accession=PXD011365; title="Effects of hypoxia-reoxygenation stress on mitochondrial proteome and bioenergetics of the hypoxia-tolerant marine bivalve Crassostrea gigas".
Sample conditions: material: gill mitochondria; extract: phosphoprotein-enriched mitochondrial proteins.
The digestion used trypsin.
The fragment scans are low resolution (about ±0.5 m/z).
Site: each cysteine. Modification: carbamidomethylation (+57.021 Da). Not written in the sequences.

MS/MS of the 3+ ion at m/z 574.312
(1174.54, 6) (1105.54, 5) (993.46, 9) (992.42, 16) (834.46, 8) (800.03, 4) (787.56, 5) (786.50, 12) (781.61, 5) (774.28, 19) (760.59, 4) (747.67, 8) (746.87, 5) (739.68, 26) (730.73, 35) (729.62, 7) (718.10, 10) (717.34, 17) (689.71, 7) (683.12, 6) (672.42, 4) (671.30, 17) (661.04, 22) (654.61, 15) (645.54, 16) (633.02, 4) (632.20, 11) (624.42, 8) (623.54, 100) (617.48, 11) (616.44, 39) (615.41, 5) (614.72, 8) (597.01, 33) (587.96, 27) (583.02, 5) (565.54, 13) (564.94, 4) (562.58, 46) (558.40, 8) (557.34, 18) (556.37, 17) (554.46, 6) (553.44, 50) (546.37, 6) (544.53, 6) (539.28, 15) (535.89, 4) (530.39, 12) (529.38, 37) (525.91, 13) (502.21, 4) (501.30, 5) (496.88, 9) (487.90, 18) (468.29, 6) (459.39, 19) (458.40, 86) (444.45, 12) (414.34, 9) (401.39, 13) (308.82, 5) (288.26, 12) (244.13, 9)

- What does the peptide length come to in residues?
  Number of residues: 17.

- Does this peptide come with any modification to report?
  No modifications to list.

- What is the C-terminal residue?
  Arginine, R.

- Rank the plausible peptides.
  NEGLSGIYTGLSAGLLR (99%)

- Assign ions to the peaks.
  288.26 [y2], 401.39 [y3], 458.40 [y4], 529.38 [y5], 616.44 [y6], 308.82 [y6^2], 729.62 [y7], 786.50 [y8], 444.45 [y9^2], 525.91 [y10^2], 654.61 [y13^2], 739.68 [y15^2], 244.13 [b2], 414.34 [b4], 501.30 [b5], 671.30 [b7], 834.46 [b8], 468.29 [b9^2], 992.42 [b10], 496.88 [b10^2], 1105.54 [b11], 553.44 [b11^2], 597.01 [b12^2], 632.20 [b13^2], 661.04 [b14^2], 717.34 [b15^2], 774.28 [b16^2], 645.54 [y13-H2O^2], 487.90 [b10-H2O^2], 544.53 [b11-H2O^2], 1174.54 [b12-H2O], 587.96 [b12-H2O^2], 623.54 [b13-H2O^2], 459.39 [y4 isotope], 530.39 [y5 isotope], 617.48 [y6 isotope], 672.42 [b7 isotope], 787.56 [y8 isotope], 993.46 [b10 isotope]

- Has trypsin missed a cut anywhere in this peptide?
  None were missed.